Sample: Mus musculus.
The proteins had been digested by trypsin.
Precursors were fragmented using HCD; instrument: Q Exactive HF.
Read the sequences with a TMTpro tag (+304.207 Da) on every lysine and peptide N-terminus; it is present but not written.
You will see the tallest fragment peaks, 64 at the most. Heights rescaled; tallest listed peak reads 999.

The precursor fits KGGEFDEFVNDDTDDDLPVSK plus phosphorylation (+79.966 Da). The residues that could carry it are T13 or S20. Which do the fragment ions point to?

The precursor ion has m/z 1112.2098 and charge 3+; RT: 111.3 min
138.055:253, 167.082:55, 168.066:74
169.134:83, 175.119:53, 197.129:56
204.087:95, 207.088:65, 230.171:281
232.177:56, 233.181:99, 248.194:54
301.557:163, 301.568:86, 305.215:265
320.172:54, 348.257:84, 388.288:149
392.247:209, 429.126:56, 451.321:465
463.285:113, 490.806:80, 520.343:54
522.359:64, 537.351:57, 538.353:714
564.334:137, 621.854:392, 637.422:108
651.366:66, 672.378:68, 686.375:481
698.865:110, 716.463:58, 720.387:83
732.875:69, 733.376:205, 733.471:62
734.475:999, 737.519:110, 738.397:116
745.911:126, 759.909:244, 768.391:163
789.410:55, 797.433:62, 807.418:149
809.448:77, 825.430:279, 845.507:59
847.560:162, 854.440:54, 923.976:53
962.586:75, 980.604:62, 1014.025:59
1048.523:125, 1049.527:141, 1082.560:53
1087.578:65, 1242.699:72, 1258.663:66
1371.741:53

The modification is assigned to T13: KGGEFDEFVNDDT(+79.97)DDDLPVSK. On the basis of y2 at 538.353, y4 at 734.475 and y5 at 847.560, the site that fits is T13, not S20.

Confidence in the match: very high, 99%
Assignments:
int PV-CO	169.134
int PV	197.129
cleaved tag	305.215
y1	451.321
b4(2+)	490.806
y2-H2O	520.343
y2	538.353
b6(2+)	621.854
y3	637.422
b7(2+)	686.375
y4-H2O	716.463
y4	734.475
b1	737.519
b8(2+)	759.909
b9(2+)	809.448
y5	847.560
b11(2+)	923.976
y6	962.586
b4	980.604
b6	1242.699
b7	1371.741